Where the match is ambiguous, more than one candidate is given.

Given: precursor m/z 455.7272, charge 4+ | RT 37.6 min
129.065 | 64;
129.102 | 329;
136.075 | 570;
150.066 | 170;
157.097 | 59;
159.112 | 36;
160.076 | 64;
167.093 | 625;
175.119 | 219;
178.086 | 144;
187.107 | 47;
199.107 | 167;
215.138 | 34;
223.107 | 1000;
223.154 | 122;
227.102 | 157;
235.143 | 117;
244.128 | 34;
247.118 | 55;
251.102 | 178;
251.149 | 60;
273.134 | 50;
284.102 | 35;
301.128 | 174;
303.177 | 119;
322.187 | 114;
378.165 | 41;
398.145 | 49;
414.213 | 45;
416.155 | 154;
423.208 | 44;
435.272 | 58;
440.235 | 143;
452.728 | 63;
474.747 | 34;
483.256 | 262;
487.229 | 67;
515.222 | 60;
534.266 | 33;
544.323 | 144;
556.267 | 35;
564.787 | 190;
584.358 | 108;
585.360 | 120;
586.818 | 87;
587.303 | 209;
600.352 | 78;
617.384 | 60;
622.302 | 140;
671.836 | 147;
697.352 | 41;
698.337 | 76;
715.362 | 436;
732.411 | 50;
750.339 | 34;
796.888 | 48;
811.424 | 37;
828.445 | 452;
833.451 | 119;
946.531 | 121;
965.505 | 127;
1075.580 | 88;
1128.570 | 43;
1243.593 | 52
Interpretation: AGVSYVDYHIQFHQR 0.99
Elemental formula: C83H118N24O23
Theoretical neutral mass: 1818.8802 Da
Error: -0.3 ppm
Source protein: Xaa-Pro dipeptidase (pepQ, Q8X8I1)
Residues: 290-304
Species: Escherichia coli
Stretches of unproven order: A1-G2, S4-Y5
Explained peaks: 129.065 b2; 136.075 Imm-Y; 175.119 y1; 244.128 int. GVS; 303.177 y2; 378.165 int. YVD; 414.213 int. YHI; 416.155 int. DYH; 423.208 y3-17; 440.235 y3; 474.747 y7-17^2+; 483.256 y7^2+; 515.222 int. VDYH; 564.787 y8^2+; 587.303 y4; 622.302 y9^2+; 671.836 y10^2+; 698.337 y5-17; 715.362 y5; 796.888 y12^2+; 811.424 y6-17; 828.445 y6; 965.505 y7; 1128.570 y8; 1243.593 y9

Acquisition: This sample is of Escherichia coli origin. Digested with trypsin. Recorded with HCD fragmentation (instrument: Q Exactive).